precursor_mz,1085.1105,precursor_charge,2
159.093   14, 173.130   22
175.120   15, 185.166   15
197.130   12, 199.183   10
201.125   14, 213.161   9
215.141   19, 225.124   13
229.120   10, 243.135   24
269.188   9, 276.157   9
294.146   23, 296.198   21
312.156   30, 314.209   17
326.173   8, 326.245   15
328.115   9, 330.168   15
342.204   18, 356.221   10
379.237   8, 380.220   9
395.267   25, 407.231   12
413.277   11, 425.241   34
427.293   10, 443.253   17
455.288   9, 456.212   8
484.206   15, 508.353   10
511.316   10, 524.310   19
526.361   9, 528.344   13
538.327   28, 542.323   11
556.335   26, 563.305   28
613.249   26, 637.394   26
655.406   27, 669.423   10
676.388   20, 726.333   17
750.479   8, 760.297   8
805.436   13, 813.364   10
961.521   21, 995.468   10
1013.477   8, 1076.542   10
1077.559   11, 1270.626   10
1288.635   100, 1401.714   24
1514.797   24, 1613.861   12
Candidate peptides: {"ELSLLVLLPDDGVELSTVEK": "99%"}
Modifications: none
Molecular formula: C97H165N21O34
Theoretical neutral mass: 2168.1828 Da
Precursor mass error: +10.9 ppm
Share of listed intensity explained: 72%
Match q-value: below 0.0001
Source protein: Serpin B9 (SERPINB9, P50453)
Position in protein: 225-244
Precursor neutral mass: 2168.206 Da
Stretches of unproven order: E1-L2, P9-D10, G12-V13, S16-V18, E19-K20
Peaks accounted for: 173.130 [internal-LS-CO]; 185.166 [internal-LV-CO]; 201.125 [internal-LS]; 213.161 [internal-LV]; 215.141 [a2]; 225.124 [b2-H2O]; 229.120 [internal-VE]; 243.135 [b2]; 276.157 [y2]; 296.198 [internal-LSL-H2O]; 312.156 [b3-H2O]; 314.209 [internal-LSL]; 326.173 [internal-LPD]; 326.245 [internal-LLV]; 328.115 [internal-PDD]; 330.168 [b3]; 342.204 [internal-VEL]; 413.277 [internal-SLLV]; 425.241 [b4-H2O]; 427.293 [internal-LSLL]; 443.253 [b4]; 484.206 [internal-PDDGV]; 528.344 [a5]; 538.327 [b5-H2O]; 556.335 [b5]; 563.305 [y5]; 613.249 [internal-PDDGVE]; 637.394 [b6-H2O]; 655.406 [b6]; 676.388 [y6]; 750.479 [b7-H2O]; 805.436 [y7]; 961.521 [y9]; 1076.542 [y10]; 1270.626 [y12-H2O]; 1288.635 [y12]; 1401.714 [y13]; 1514.797 [y14]; 1613.861 [y15]

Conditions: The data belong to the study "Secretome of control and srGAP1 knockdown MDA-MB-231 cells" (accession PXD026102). Sample: Homo sapiens. Recorded for this sample: strain: MDA-MB-231; material: conditioned medium (secretome); health: breast cancer; time: 48 h conditioning. Proteins were subjected to digestion with trypsin. The instrument was Q Exactive HF.